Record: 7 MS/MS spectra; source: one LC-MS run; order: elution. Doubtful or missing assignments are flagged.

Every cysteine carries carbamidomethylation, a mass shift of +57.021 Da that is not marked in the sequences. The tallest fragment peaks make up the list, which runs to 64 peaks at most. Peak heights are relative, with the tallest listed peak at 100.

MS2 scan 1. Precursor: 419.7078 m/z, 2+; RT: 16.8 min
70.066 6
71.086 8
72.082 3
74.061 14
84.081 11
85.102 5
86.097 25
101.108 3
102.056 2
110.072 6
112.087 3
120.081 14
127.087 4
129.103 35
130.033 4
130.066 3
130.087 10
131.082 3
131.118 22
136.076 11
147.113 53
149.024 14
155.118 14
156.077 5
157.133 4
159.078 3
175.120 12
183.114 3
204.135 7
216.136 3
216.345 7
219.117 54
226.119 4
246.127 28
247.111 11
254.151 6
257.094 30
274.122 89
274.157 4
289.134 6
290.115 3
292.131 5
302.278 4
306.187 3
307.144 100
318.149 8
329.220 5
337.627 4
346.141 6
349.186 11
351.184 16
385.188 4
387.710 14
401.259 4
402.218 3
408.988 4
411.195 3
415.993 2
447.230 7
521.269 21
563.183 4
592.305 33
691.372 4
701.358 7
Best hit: M[Oxidation]VATASSR (prob. 0.75); else none of these (prob. 0.25)
Assigned peaks:
70.066 6 none
71.086 8 none
72.082 3 immonium V
74.061 14 immonium T
84.081 11 none
85.102 5 none
86.097 25 none
101.108 3 none
102.056 2 none
110.072 6 none
112.087 3 immonium R-NH3
120.081 14 none
127.087 4 none
129.103 35 none
130.033 4 none
130.066 3 none
130.087 10 none
131.082 3 none
131.118 22 none
136.076 11 none
147.113 53 none
149.024 14 none
155.118 14 none
156.077 5 none
157.133 4 none
159.078 3 none
175.120 12 y1
183.114 3 b2-CH4SO
204.135 7 none
216.136 3 none
216.345 7 none
219.117 54 a2
226.119 4 none
246.127 28 none
247.111 11 b2
254.151 6 b3-CH4SO
257.094 30 none
274.122 89 none
274.157 4 none
289.134 6 none
290.115 3 none
292.131 5 none
302.278 4 none
306.187 3 none
307.144 100 none
318.149 8 b3
329.220 5 none
337.627 4 none
346.141 6 none
349.186 11 y3
351.184 16 none
385.188 4 none
387.710 14 precursor-CH4SO^2
401.259 4 none
402.218 3 none
408.988 4 none
411.195 3 precursor-NH3^2
415.993 2 none
447.230 7 none
521.269 21 y5
563.183 4 none
592.305 33 y6
691.372 4 y7
701.358 7 none

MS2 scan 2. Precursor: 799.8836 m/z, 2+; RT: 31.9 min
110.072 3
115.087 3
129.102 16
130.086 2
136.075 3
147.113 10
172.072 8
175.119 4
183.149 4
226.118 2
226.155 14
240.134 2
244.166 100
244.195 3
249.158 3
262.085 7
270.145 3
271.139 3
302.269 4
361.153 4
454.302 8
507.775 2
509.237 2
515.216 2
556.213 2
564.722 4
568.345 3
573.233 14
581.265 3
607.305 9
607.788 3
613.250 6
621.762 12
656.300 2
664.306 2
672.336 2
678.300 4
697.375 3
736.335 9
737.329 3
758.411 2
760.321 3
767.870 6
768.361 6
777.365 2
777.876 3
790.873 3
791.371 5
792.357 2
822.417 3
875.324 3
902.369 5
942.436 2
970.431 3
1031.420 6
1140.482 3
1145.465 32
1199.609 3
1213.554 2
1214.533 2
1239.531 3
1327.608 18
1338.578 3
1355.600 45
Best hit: unidentified

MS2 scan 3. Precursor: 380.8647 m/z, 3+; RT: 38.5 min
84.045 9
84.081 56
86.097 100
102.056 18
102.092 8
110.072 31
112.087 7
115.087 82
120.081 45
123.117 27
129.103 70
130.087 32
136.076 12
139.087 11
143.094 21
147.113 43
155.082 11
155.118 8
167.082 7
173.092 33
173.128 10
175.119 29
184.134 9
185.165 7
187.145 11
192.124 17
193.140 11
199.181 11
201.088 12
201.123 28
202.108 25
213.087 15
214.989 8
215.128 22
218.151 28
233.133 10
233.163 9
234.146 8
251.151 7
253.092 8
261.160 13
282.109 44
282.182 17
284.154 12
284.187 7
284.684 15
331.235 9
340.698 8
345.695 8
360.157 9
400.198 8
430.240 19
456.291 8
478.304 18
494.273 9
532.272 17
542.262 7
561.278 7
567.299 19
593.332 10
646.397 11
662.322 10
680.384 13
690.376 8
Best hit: LLDHTWAER (prob. 0.65); else none of these (prob. 0.35)
Assigned peaks:
84.045 9 immonium E-H2O
84.081 56 none
86.097 100 immonium L/I
102.056 18 immonium E
102.092 8 none
110.072 31 immonium H
112.087 7 immonium R-NH3
115.087 82 none
120.081 45 none
123.117 27 none
129.103 70 none
130.087 32 none
136.076 12 none
139.087 11 none
143.094 21 none
147.113 43 none
155.082 11 none
155.118 8 none
167.082 7 none
173.092 33 none
173.128 10 none
175.119 29 y1
184.134 9 none
185.165 7 none
187.145 11 none
192.124 17 none
193.140 11 none
199.181 11 a2
201.088 12 none
201.123 28 none
202.108 25 none
213.087 15 none
214.989 8 none
215.128 22 none
218.151 28 none
233.133 10 none
233.163 9 none
234.146 8 none
251.151 7 none
253.092 8 none
261.160 13 none
282.109 44 none
282.182 17 none
284.154 12 none
284.187 7 none
284.684 15 none
331.235 9 none
340.698 8 none
345.695 8 none
360.157 9 none
400.198 8 y6^2
430.240 19 none
456.291 8 none
478.304 18 none
494.273 9 none
532.272 17 none
542.262 7 none
561.278 7 y4
567.299 19 none
593.332 10 none
646.397 11 none
662.322 10 y5
680.384 13 none
690.376 8 none

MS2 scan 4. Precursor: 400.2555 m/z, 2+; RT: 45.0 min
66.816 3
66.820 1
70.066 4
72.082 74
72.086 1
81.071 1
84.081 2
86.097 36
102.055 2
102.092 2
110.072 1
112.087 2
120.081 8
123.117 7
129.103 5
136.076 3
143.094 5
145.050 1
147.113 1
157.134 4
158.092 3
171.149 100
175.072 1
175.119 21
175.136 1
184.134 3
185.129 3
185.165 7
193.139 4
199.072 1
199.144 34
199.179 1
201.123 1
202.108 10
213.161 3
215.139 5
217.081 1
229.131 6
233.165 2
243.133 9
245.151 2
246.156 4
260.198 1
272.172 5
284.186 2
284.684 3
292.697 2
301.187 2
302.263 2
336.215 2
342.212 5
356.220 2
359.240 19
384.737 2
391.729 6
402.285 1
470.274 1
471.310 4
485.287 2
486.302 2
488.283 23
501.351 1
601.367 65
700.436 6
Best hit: VVLEIAR (prob. 0.95)
Protein match: H(+)-transporting two-sector ATPase (Esi_0165_0035, D8LGA9)
Stretches of unproven order: none
Assigned peaks:
66.816 3 none
66.820 1 none
70.066 4 none
72.082 74 immonium V
72.086 1 none
81.071 1 none
84.081 2 none
86.097 36 immonium L/I
102.055 2 immonium E
102.092 2 none
110.072 1 none
112.087 2 immonium R-NH3
120.081 8 none
123.117 7 none
129.103 5 none
136.076 3 none
143.094 5 none
145.050 1 none
147.113 1 none
157.134 4 int. IA-CO
158.092 3 y1-NH3
171.149 100 a2
175.072 1 none
175.119 21 y1
175.136 1 none
184.134 3 none
185.129 3 int. IA
185.165 7 int. VL-CO
193.139 4 none
199.072 1 none
199.144 34 b2
199.179 1 none
201.123 1 none
202.108 10 none
213.161 3 int. VL
215.139 5 int. LE-CO
217.081 1 none
229.131 6 y2-NH3
233.165 2 none
243.133 9 int. LE
245.151 2 none
246.156 4 y2
260.198 1 none
272.172 5 none
284.186 2 none
284.684 3 none
292.697 2 none
301.187 2 y5^2
302.263 2 none
336.215 2 none
342.212 5 y3-NH3
356.220 2 int. LEI
359.240 19 y3
384.737 2 none
391.729 6 none
402.285 1 none
470.274 1 y4-H2O
471.310 4 none
485.287 2 none
486.302 2 none
488.283 23 y4
501.351 1 none
601.367 65 y5
700.436 6 y6

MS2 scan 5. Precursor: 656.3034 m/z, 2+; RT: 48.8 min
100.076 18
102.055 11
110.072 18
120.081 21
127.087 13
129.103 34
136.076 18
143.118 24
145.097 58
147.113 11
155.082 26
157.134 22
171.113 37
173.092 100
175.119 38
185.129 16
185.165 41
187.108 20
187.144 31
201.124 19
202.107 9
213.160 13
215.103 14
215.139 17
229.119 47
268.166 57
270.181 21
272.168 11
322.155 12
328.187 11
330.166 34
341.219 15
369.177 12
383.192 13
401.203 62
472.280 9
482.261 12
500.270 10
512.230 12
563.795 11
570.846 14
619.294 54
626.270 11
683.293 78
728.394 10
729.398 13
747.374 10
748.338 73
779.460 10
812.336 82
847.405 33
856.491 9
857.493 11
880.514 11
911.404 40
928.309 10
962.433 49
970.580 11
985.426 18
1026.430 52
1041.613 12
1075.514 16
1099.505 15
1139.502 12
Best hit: VSVDVRFSQCD (prob. 0.65); else none of these (prob. 0.35)
Assigned peaks:
100.076 18 none
102.055 11 none
110.072 18 none
120.081 21 immonium F
127.087 13 none
129.103 34 none
136.076 18 none
143.118 24 none
145.097 58 none
147.113 11 none
155.082 26 none
157.134 22 none
171.113 37 none
173.092 100 none
175.119 38 none
185.129 16 none
185.165 41 none
187.108 20 b2
187.144 31 none
201.124 19 none
202.107 9 none
213.160 13 none
215.103 14 none
215.139 17 none
229.119 47 none
268.166 57 b3-H2O
270.181 21 none
272.168 11 none
322.155 12 none
328.187 11 none
330.166 34 none
341.219 15 none
369.177 12 none
383.192 13 b4-H2O
401.203 62 b4
472.280 9 a5
482.261 12 b5-H2O
500.270 10 b5
512.230 12 none
563.795 11 none
570.846 14 none
619.294 54 none
626.270 11 none
683.293 78 none
728.394 10 none
729.398 13 none
747.374 10 none
748.338 73 none
779.460 10 none
812.336 82 y6
847.405 33 none
856.491 9 none
857.493 11 none
880.514 11 none
911.404 40 y7
928.309 10 none
962.433 49 none
970.580 11 none
985.426 18 none
1026.430 52 y8
1041.613 12 none
1075.514 16 none
1099.505 15 none
1139.502 12 none
Likely also present: AVVALKDEVLPR [z=2] - b2 (171.113) | y1 (175.119) | b3 (270.181) | b4 (341.219) | y6 (728.394) | y7 (856.491)

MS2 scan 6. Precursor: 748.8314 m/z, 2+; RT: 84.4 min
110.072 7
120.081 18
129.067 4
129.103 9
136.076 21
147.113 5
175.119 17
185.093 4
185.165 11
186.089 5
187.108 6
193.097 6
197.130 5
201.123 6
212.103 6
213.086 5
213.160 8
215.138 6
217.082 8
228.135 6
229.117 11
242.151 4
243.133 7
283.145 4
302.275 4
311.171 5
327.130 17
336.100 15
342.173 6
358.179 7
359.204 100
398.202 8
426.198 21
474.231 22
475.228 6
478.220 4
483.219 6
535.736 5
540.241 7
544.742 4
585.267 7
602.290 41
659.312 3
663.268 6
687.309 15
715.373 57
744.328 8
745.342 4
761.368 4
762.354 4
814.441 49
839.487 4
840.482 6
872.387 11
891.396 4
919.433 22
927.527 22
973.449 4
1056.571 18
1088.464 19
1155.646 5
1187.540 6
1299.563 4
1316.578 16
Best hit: unidentified

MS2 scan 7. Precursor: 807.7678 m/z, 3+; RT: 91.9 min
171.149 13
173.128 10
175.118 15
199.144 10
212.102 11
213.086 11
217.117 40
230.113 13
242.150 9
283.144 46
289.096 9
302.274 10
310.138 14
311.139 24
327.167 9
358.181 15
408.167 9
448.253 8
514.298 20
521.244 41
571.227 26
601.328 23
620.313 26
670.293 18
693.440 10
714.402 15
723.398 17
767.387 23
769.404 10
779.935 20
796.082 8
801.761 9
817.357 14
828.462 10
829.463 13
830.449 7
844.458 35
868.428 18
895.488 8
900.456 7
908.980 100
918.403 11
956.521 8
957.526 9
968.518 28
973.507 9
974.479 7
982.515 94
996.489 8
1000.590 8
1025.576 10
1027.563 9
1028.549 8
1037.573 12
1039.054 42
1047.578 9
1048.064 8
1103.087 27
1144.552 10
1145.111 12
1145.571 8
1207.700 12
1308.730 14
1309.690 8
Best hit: RPNLVLTQDAVTHLEEFLQTP (prob. 0.98)
Protein match: Large ribosomal subunit protein uL4m (Esi_0113_0023, D8LD33)
Stretches of unproven order: R1-L6, T7-D9, A10-T12, T20-P21
Assigned peaks:
171.149 13 none
173.128 10 none
175.118 15 none
199.144 10 none
212.102 11 int. PN
213.086 11 none
217.117 40 y2
230.113 13 int. TQ
242.150 9 int. LQ
283.144 46 none
289.096 9 none
302.274 10 none
310.138 14 none
311.139 24 none
327.167 9 y3-H2O
358.181 15 none
408.167 9 none
448.253 8 none
514.298 20 none
521.244 41 none
571.227 26 none
601.328 23 none
620.313 26 none
670.293 18 none
693.440 10 b6
714.402 15 b13-H2O^2
723.398 17 b13^2
767.387 23 none
769.404 10 none
779.935 20 b14^2
796.082 8 none
801.761 9 precursor-H2O^3
817.357 14 none
828.462 10 none
829.463 13 none
830.449 7 none
844.458 35 b15^2
868.428 18 none
895.488 8 none
900.456 7 b16-NH3^2
908.980 100 b16^2
918.403 11 none
956.521 8 none
957.526 9 none
968.518 28 none
973.507 9 b17-H2O^2
974.479 7 none
982.515 94 b17^2
996.489 8 none
1000.590 8 none
1025.576 10 none
1027.563 9 none
1028.549 8 none
1037.573 12 b9
1039.054 42 b18^2
1047.578 9 none
1048.064 8 none
1103.087 27 b19^2
1144.552 10 none
1145.111 12 b20-NH3^2
1145.571 8 none
1207.700 12 none
1308.730 14 b12
1309.690 8 none

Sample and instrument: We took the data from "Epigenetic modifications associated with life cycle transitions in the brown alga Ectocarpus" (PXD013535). Sampled organism(s): Ectocarpus siliculosus. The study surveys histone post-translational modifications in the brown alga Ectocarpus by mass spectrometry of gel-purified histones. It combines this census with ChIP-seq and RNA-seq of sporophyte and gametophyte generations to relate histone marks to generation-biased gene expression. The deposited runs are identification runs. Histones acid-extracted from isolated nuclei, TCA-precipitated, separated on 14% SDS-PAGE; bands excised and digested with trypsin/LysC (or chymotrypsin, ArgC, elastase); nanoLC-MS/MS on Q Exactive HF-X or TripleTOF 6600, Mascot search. Conditions of this sample: strain: Ec32; material: histones from isolated nuclei; extract: acid-extracted histones, SDS-PAGE gel band, protease digest. The digest was prepared with trypsin. Instrument: Q Exactive HF-X; fragmentation: HCD.